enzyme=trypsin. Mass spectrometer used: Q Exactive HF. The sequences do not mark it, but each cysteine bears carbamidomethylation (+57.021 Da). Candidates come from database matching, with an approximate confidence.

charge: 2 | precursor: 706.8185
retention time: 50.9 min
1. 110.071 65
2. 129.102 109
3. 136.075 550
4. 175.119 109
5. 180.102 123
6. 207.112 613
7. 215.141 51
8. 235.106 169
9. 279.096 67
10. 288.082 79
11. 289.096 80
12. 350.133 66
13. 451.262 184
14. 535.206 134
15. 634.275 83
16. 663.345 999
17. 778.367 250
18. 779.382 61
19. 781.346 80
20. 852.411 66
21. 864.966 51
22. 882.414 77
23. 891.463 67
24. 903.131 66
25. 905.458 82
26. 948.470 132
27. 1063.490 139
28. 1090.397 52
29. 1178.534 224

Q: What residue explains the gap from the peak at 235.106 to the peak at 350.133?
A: It works out to 115.027, which fits aspartate (D) (residue mass 115.027).

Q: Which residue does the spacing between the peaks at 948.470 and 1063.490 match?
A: The gap amounts to 115.020; the matching residue is aspartate (D) at residue mass 115.027.

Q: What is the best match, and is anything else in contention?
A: AYDDGIDPDYIR, secure, 99%

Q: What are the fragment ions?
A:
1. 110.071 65 [?]
2. 129.102 109 [?]
3. 136.075 550 [Imm-Y]
4. 175.119 109 [y1]
5. 180.102 123 [?]
6. 207.112 613 [a2]
7. 215.141 51 [?]
8. 235.106 169 [b2]
9. 279.096 67 [internal-YD]
10. 288.082 79 [internal-DDG]
11. 289.096 80 [?]
12. 350.133 66 [b3]
13. 451.262 184 [y3]
14. 535.206 134 [?]
15. 634.275 83 [?]
16. 663.345 999 [y5]
17. 778.367 250 [y6]
18. 779.382 61 [?]
19. 781.346 80 [?]
20. 852.411 66 [?]
21. 864.966 51 [?]
22. 882.414 77 [?]
23. 891.463 67 [y7]
24. 903.131 66 [?]
25. 905.458 82 [?]
26. 948.470 132 [y8]
27. 1063.490 139 [y9]
28. 1090.397 52 [?]
29. 1178.534 224 [y10]

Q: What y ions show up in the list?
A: y1, y3, y5, y6, y7, y8, y9 and y10.